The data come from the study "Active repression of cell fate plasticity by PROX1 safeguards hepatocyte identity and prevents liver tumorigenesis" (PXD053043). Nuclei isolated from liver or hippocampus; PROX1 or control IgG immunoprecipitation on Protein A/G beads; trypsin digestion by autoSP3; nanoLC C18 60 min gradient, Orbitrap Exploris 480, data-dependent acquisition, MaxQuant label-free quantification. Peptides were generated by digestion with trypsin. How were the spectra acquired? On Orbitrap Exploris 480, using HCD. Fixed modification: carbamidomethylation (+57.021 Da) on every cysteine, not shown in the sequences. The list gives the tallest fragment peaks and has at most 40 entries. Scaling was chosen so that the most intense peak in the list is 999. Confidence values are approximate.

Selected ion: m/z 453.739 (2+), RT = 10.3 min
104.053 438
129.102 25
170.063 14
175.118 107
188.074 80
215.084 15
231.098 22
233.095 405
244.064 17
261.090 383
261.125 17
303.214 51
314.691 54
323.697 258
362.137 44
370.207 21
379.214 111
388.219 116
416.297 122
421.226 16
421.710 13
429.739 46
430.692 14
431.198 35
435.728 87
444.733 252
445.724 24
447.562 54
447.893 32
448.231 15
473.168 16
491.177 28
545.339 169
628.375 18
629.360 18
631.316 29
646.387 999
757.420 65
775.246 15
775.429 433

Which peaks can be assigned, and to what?
y1 = 175.118 | y2 = 303.214 | y3 = 416.297 | y4 = 545.339 | y5 = 646.387 | y5 2+ = 323.697 | y6 = 775.429 | y6 2+ = 388.219 | b2 = 261.090 | b3 = 362.137 | b4 = 491.177 | y5-H2O = 628.375 | y5-NH3 = 629.360 | y5-H2O 2+ = 314.691 | y6-H2O = 757.420 | y6-H2O 2+ = 379.214 | b4-H2O = 473.168 | a2 = 233.095 | parent-H2O 2+ = 444.733 | ET internal = 231.098 | immonium M = 104.053

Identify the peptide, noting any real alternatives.
- METEIKR [secure, 99%]

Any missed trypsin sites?
1 found, after K6.

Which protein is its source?
Protein LLP homolog (Llph, Q9D945), residues 79 to 85.

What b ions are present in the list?
b2, b3 and b4.

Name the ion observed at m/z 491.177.
What appears at m/z 491.177 is b4, namely the first 4 residues (METE), charge 1+.